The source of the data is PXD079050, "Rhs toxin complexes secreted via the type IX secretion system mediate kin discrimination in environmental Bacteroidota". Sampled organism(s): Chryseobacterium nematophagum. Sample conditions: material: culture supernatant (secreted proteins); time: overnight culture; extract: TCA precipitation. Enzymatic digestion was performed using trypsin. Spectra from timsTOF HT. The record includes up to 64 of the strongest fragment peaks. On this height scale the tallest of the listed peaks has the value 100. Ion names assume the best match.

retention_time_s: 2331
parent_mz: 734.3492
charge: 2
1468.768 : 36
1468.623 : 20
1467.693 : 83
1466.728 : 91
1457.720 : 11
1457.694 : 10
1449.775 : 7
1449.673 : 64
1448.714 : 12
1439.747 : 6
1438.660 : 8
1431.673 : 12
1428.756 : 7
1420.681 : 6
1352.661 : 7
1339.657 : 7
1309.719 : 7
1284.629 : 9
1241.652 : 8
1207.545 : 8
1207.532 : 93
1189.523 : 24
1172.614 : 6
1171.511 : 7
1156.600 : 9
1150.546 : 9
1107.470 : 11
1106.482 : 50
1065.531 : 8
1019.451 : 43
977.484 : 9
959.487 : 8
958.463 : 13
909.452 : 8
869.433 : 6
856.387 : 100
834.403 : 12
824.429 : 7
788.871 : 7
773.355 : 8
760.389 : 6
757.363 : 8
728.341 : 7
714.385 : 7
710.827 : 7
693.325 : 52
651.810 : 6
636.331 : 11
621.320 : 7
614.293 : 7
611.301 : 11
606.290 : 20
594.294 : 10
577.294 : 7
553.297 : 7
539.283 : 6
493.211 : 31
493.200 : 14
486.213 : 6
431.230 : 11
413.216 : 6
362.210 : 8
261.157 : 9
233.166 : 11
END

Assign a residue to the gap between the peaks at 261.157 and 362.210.
The observed gap, 101.053, agrees with the residue mass of threonine (T), 101.048.

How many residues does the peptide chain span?
Length: 12 residues.

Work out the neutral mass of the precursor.
1466.684 Da, the result of (m/z minus 1.00728) times 2.

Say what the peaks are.
493.211 y4, 606.290 y5 +I, 693.325 y6 +S, 856.387 y7 +Y, 1019.451 y8 +Y, 1106.482 y9 +S, 1207.532 y10 +T, 261.157 b2 +FL, 362.210 b3 +T, 1189.523 y10-H2O, 651.810 y11-H2O^2, 431.230 b4-H2O, 594.294 b5-H2O, 757.363 b6-H2O, 233.166 a2, 1467.693 p

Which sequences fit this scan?
FLTSYYSIC[Carbamidomethyl]EGK
Estimated confidence: 99%
Other contenders: n/a

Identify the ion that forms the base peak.
You are looking at y7 at m/z 856.387, which corresponds to the last 7 residues (YSICEGK), charge 1+.